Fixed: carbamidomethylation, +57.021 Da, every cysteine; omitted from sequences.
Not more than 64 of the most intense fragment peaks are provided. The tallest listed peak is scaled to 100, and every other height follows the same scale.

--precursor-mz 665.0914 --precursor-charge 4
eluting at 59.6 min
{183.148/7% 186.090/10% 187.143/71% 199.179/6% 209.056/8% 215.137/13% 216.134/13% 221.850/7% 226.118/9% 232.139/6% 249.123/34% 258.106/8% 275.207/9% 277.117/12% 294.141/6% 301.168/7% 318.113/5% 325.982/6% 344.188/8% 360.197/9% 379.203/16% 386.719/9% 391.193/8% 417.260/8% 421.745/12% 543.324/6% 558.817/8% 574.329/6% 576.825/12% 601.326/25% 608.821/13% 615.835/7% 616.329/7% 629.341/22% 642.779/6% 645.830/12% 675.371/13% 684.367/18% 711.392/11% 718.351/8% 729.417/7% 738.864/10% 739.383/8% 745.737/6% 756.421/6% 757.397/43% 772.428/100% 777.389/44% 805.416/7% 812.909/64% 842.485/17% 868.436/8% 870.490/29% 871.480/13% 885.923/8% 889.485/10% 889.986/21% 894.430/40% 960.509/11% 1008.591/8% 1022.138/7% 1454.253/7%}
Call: LFRPDQIYAGEHNRPYVPLSER, probability 0.99
Mods: none
Precursor error: -5.5 ppm
From protein: Citrate synthase (gltA, A0A0K2GD35)
Protein's organism: Nitrospira moscoviensis
Residues whose order the peaks leave open: L1-R3, P4-D5, G10-E11, P15-V17, P18-L19, S20-R22
Fragment assignments: 258.106 (int AGE), 301.168 (y5++), 379.203 (b6++), 391.193 (y3), 417.260 (b3), 558.817 (y9++), 601.326 (y5), 615.835 (y10++), 629.341 (b5), 645.830 (b11++), 684.367 (y11++), 739.383 (b6-H2O), 757.397 (b6), 777.389 (y13++), 812.909 (y14++), 842.485 (a7), 870.490 (b7), 885.923 (y15-NH3++), 894.430 (y15++), 960.509 (y8)

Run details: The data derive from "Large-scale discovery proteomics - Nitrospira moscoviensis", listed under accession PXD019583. The analysed material came from Nitrospira moscoviensis. The sample: run type: fraction series; strain: M-1; genome: NZ_CP011801.1; material: cells; medium: NOB mineral salts medium with nitrite; setting: membrane bioreactor, steady state; extract: soluble protein fraction, high pH reversed-phase fractionated; fraction: high pH fraction 6. Proteolytic enzyme: trypsin. Run on Q Exactive.